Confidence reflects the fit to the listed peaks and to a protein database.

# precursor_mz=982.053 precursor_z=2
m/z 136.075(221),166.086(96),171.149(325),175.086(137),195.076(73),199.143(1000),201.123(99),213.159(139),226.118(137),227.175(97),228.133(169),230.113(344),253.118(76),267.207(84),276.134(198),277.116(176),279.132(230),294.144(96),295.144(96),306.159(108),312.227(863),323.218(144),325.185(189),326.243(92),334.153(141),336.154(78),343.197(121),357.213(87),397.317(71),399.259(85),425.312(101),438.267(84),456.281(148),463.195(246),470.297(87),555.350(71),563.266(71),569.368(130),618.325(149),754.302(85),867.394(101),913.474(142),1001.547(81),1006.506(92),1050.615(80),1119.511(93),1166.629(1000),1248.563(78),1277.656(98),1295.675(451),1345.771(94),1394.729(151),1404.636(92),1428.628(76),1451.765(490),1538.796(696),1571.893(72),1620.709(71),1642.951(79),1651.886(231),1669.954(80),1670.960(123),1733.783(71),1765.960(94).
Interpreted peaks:
166.09 y1
294.14 y2
618.33 y5
913.47 y8
1166.63 y10
1295.68 y11
1394.73 y12
1451.77 y13
1538.80 y14
1651.89 y15
199.14 b2
312.23 b3
425.31 b4
569.37 b6
1050.62 b10
1345.77 b13
1669.95 b16
276.13 y2-H2O
277.12 y2-NH3
1277.66 y11-H2O
171.15 a2
397.32 a4
201.12 LS internal
213.16 VL internal
226.12 PQ internal
227.18 LL internal
228.13 QV internal
325.19 PQV internal
326.24 VLL internal
357.21 LSGV internal
1670.96 b16 isotope
Candidate: VVLLSGVEPRPPTPQVQF
P(correct): 99%
Modified residues: none
Chemical formula: C91H147N23O25
Bond coverage: 11 of 17
Precursor neutral mass: 1962.091 Da

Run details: Proteins were proteolysed with trypsin. Fragmentation = HCD.